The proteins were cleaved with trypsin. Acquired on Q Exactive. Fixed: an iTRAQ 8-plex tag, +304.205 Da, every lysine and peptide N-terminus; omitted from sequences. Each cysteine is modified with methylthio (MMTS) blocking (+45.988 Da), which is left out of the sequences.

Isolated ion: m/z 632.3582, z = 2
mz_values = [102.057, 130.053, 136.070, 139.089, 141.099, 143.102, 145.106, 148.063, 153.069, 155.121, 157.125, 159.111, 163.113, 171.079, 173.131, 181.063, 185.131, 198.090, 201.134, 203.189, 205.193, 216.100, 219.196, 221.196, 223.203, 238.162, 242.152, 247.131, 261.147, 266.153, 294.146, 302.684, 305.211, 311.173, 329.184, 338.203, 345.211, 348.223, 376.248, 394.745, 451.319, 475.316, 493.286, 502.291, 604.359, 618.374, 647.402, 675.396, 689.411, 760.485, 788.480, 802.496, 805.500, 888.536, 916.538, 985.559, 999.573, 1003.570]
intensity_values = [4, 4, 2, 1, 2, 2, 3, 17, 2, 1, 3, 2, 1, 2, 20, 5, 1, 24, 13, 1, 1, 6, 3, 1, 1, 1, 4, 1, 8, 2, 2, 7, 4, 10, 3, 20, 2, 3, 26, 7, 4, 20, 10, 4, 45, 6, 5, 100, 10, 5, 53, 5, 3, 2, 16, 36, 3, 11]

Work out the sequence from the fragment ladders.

The precursor has m/z 632.3582 and charge 2+, which gives a neutral mass of 1262.702 Da.

b-ion series, N-terminus onward, starting at 1.007 (a proton):
b1 376.248: +375.241 = A with the terminal +304.21
b2 475.316: +99.068 = V
b3 604.359: +129.043 = E
b4 675.396: +71.037 = A
b5 788.480: +113.084 = L/I
b6 916.538: +128.058 = Q
b7 1003.570: +87.032 = S
End of the b ladder to MH+ - H2O: 242.13 = maybe E + L/I; order not shown

Putting the steps together: AVEALQS{242.13}. This is not a full sequence. Each L may be isoleucine.

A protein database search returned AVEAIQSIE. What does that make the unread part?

IE weighs 242.127, for the gap of 242.13.
The peptide's calculated mass is 1262.702 Da.

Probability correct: 99%
Fragment matches:
261.147,y2
305.211,whole tag
376.248,b1
475.316,b2
604.359,b3
647.402,a4
675.396,b4
760.485,a5
788.480,b5
916.538,b6
985.559,b7-H2O
1003.570,b7